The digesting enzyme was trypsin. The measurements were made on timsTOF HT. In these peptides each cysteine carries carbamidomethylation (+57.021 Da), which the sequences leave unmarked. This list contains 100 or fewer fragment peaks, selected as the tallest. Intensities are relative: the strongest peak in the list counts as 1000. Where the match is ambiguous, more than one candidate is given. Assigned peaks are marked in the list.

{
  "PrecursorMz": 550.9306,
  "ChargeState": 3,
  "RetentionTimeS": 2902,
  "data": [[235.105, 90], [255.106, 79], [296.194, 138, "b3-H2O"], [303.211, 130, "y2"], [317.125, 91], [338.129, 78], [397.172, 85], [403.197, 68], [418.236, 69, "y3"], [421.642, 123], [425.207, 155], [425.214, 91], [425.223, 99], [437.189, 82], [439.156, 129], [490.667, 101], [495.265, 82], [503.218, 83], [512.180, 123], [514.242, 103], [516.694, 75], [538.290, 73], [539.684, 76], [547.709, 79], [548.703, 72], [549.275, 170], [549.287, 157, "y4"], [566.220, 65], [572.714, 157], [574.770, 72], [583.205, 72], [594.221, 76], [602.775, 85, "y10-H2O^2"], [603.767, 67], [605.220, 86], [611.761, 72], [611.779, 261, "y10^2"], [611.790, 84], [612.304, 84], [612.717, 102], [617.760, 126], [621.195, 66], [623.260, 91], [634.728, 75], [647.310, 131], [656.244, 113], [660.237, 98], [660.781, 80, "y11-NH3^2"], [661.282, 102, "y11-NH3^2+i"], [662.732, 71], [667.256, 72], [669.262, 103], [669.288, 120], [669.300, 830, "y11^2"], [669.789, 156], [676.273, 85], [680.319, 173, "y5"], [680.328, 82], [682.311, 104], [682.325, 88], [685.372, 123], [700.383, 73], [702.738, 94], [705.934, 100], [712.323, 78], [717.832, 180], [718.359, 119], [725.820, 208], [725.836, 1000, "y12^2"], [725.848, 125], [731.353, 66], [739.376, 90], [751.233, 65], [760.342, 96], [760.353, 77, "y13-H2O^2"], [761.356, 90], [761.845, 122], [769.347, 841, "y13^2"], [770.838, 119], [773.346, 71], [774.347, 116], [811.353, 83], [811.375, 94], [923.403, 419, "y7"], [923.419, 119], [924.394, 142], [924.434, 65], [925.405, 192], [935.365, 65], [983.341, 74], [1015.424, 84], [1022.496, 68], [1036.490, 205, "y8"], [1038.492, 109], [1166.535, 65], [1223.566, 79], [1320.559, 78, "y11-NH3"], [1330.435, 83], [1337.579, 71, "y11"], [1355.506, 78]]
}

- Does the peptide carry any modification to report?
  Nope.

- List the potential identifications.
  LSLDGEINEMMDRK
Certainty: high

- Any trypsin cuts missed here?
  1 found, after R13.